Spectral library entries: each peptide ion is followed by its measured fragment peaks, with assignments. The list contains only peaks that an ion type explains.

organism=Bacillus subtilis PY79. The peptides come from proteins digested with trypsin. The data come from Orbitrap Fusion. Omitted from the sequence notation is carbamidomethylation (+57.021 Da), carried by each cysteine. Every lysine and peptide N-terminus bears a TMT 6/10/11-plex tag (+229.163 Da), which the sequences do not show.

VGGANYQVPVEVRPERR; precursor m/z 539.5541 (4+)
(101.071,36) <immonium Q>
(112.087,24) <immonium R-NH3>
(136.076,519) <immonium Y>
(157.109,38) <y1-H2O>
(169.134,109) <int. VP-CO>
(175.119,331) <y1>
(197.129,50) <int. VP>
(230.171,145) <tag ion>
(292.130,49) <int. YQ>
(301.245,39) <a1>
(326.172,52) <int. PVE>
(329.239,72) <b1>
(331.220,34) <y2>
(386.262,50) <b2>
(397.738,26) <y6-H2O(2+)>
(443.283,311) <b3>
(486.325,122) <a4>
(514.320,385) <b4>
(557.317,35) <y4>
(560.324,97) <y9-H2O(2+)>
(581.344,38) <int. PVEVR>
(600.369,118) <a5>
(628.364,1000) <b5>
(763.432,133) <a6>
(791.428,298) <b6>
(812.486,122) <y6>
(891.492,66) <a7>
(902.461,45) <b7-NH3>
(919.487,162) <b7>
(924.509,35) <y7-NH3>
(941.529,86) <y7>
(1023.577,54) <y8-NH3>
(1040.599,118) <y8>
(1120.633,455) <y9-NH3>
(1137.652,809) <y9>
(1219.690,108) <y10-NH3>
(1236.720,173) <y10>
(1347.755,95) <y11-NH3>
(1364.780,56) <y11>
Conf.: almost certain